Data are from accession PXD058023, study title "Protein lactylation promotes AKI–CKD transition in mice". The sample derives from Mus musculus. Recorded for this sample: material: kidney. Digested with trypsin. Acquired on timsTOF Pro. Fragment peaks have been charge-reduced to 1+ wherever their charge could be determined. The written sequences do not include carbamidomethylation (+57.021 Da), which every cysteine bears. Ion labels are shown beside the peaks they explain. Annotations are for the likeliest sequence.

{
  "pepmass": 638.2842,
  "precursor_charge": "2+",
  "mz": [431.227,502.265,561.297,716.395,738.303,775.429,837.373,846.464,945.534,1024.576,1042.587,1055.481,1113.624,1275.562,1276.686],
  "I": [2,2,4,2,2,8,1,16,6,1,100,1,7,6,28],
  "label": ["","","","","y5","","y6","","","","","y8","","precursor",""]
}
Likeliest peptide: GYAFVMYCHK [good, 90%]
Mods: only the fixed ones
Mass error: -3.0 ppm
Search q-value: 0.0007
Protein match: RNA-binding protein 47 (Rbm47, Q91WT8)
Location: 112-121
Species: Mus musculus
Order not fixed by the main ion series: G1-Y2, A3-F4, M6-K10